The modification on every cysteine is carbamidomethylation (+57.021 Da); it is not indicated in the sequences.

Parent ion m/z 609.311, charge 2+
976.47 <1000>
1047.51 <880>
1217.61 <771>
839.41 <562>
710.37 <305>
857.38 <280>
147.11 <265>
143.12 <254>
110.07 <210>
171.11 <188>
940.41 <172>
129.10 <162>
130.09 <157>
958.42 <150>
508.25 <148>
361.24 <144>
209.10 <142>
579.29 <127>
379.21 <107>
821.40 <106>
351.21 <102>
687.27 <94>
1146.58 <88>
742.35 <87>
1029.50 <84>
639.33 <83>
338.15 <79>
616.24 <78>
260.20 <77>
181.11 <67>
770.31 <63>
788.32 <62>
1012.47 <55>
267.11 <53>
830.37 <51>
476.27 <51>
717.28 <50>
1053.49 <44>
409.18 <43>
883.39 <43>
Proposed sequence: AVAHEAYDTLK, probability 0.99
Modifications: none
Share of listed intensity explained: 93%
Neutral mass: 1216.607 Da
Matched peaks: 110.07 is immonium H | 129.10 is y1-H2O | 130.09 is y1-NH3 | 143.12 is a2 | 147.11 is y1 | 171.11 is b2 | 181.11 is int(AH-CO) | 209.10 is int(AH) | 260.20 is y2 | 267.11 is int(HE) | 338.15 is int(AHE) | 351.21 is a4 | 361.24 is y3 | 379.21 is b4 | 409.18 is int(AHEA) | 476.27 is y4 | 508.25 is b5 | 579.29 is b6 | 639.33 is y5 | 710.37 is y6 | 742.35 is b7 | 821.40 is y7-H2O | 839.41 is y7 | 857.38 is b8 | 940.41 is b9-H2O | 958.42 is b9 | 976.47 is y8 | 1029.50 is y9-H2O | 1047.51 is y9 | 1053.49 is b10-H2O | 1146.58 is y10 | 1217.61 is prec

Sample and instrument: Proteolytic enzyme: trypsin. Which instrument? Orbitrap Exploris 480.